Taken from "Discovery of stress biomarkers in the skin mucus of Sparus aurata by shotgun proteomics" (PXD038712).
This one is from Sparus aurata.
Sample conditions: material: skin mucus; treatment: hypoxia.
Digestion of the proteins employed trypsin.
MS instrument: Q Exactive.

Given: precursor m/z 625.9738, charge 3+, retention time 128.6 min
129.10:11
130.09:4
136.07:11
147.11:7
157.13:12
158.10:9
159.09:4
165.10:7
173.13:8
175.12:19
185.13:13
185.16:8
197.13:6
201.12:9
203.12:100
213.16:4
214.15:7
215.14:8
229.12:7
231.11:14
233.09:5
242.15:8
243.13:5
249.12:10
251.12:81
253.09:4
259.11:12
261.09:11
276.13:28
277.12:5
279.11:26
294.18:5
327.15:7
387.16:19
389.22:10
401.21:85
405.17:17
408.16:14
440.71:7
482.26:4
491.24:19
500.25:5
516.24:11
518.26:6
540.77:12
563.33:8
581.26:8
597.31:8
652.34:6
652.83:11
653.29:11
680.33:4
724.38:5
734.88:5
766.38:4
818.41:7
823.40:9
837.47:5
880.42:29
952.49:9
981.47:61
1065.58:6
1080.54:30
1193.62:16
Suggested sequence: FMEFQLVTGGLHDPER
ID confidence: almost certain, 99%
Lower-ranked matches: -
Modifications: none
Molecular formula: C84H126N22O25S
Theoretical neutral mass: 1874.8985 Da
Precursor error: +0.6 ppm
Explained intensity: 68%
Backbone bonds with an ion: 12 of 15
Order taken from the database: F1-M2, F4-Q5, P14-E15
Fragment ions:
129.10:11 ?
130.09:4 ?
136.07:11 ?
147.11:7 ?
157.13:12 ?
158.10:9 ?
159.09:4 ?
165.10:7 ?
173.13:8 internal-VT-CO
175.12:19 y1
185.13:13 ?
185.16:8 internal-LV-CO
197.13:6 ?
201.12:9 internal-VT
203.12:100 ?
213.16:4 internal-LV
214.15:7 internal-QL-CO
215.14:8 ?
229.12:7 ?
231.11:14 ?
233.09:5 internal-ME-CO
242.15:8 internal-QL
243.13:5 ?
249.12:10 internal-EF-CO
251.12:81 a2
253.09:4 internal-HD
259.11:12 internal-EF-H2O
261.09:11 internal-ME
276.13:28 internal-FQ
277.12:5 internal-EF
279.11:26 b2
294.18:5 ?
327.15:7 y5++
387.16:19 internal-EFQ-H2O
389.22:10 internal-FQL
401.21:85 y3
405.17:17 internal-EFQ
408.16:14 b3
440.71:7 y8++
482.26:4 ?
491.24:19 y9++
500.25:5 ?
516.24:11 y4
518.26:6 internal-EFQL
540.77:12 y10++
563.33:8 ?
581.26:8 ?
597.31:8 y11++
652.34:6 y12-H2O++
652.83:11 y12-NH3++
653.29:11 ?
680.33:4 ?
724.38:5 ?
734.88:5 y13++
766.38:4 y6
818.41:7 ?
823.40:9 y7
837.47:5 ?
880.42:29 y8
952.49:9 ?
981.47:61 y9
1065.58:6 ?
1080.54:30 y10
1193.62:16 y11